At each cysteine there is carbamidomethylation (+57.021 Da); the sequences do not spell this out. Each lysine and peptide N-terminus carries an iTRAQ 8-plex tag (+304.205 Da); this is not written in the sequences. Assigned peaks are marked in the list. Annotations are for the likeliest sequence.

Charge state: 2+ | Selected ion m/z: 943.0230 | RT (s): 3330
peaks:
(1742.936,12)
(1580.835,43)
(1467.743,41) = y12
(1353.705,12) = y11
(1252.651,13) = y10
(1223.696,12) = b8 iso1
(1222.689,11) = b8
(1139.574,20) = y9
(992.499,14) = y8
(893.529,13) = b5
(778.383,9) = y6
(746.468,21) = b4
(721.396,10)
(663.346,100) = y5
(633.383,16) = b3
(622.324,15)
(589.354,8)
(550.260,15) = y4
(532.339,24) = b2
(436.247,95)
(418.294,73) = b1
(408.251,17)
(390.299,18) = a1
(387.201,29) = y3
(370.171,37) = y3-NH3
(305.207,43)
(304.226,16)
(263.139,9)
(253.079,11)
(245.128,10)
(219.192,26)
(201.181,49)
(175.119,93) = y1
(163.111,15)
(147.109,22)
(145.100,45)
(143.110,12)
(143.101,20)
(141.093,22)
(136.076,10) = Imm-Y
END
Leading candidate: INTLFLTDLYPDR (near certain)
PTMs: only the fixed ones
Molecular formula: C80[13C]7H137N20[15N]O25
Precursor mass error: +0.8 ppm
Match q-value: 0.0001
Species: Penaeus vannamei

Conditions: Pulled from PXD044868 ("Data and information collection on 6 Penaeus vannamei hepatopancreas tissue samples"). This one is from Penaeus vannamei. Recorded for this sample: material: hepatopancreas; treatment: white spot syndrome virus infection; time: 12 h post infection. The protease used was trypsin. Acquisition was done on Q Exactive HF.